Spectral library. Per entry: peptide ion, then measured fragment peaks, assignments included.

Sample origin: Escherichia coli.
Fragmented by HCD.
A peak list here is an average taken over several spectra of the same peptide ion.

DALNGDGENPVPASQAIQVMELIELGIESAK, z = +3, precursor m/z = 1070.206
  242.150	13 internal-IQ
  261.091	12 internal-ME
  305.182	44 y3
  366.178	17
  374.175	9 internal-MEL
  384.188	25 internal-PASQ
  416.214	10 y4-H2O
  434.225	35 y4
  455.222	41 internal-PASQA
  547.310	26 y5
  568.312	33 internal-PASQAI
  586.244	11 b6
  604.331	100 y6
  651.348	11
  696.369	42
  717.415	55 y7
  755.285	12 b8-NH3
  768.851	15
  772.309	15 b8
  796.441	12
  828.446	18 y8-H2O
  846.458	69 y8
  868.341	9 b9-H2O
  869.326	18 b9-NH3
  886.353	30 b9
  959.542	68 y9
  991.557	11
  1047.442	10
  1056.524	12
  1064.077	10 y20++
  1065.449	37 b11-NH3
  1072.627	37 y10
  1082.476	65 b11
  1168.603	12
  1201.670	41 y11
  1332.711	69 y12
  1431.780	34 y13
  1536.693	10 b16
  1542.816	11 y14-NH3
  1559.839	27 y14
Confidence: 99%

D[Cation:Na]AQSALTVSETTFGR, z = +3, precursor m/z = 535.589
  101.071	34 imm. Q
  102.055	9 imm. E
  110.071	14
  112.087	11 imm. R-NH3
  120.081	49 imm. F
  129.102	16
  130.087	10
  136.076	11
  141.066	16 internal-SA-H2O
  147.113	14
  158.092	17 y1-NH3
  159.077	100 internal-SA
  173.129	12
  175.119	46 y1
  187.072	30
  215.114	16 y2-NH3
  221.129	11
  232.141	25 y2
  362.183	15 y3-NH3
  368.677	13
  379.209	51 y3
  390.691	12
  480.257	51 y4
  537.279	13
  555.763	10
  580.271	12
  581.305	57 y5
  602.293	11
  604.284	15
  645.819	23
  648.310	11
  681.319	12 a7
  691.305	10 b7-H2O
  692.334	14 y6-H2O
  701.337	9
  709.315	12 b7
  709.849	13
  710.346	24 y6
  780.384	11
  797.379	25 y7
Confidence: 99%

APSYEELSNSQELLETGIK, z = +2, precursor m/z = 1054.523
  120.081	12
  129.103	9 y1-H2O
  130.086	9 y1-NH3
  136.076	14 imm. Y
  141.103	9 a2
  147.113	12 y1
  169.097	10 b2
  171.113	11
  247.075	9
  256.130	10 b3
  260.198	9 y2
  261.091	13
  293.113	10
  302.531	13
  336.138	10
  342.204	16
  359.194	9
  360.158	9
  418.268	14 y4
  465.185	9
  473.244	8
  477.195	11 internal-PSYE
  504.192	9
  547.311	13 y5
  548.231	11 b5
  599.327	100
  603.263	10
  660.394	8 y6
  677.279	9 b6
  712.413	14
  790.363	12 b7
  804.381	10
  869.407	9
  1070.572	10
  1231.663	10 y11
  1250.660	35
  1314.663	22
  1318.687	26 y12
  1432.745	8
  1549.784	11
Confidence: 99%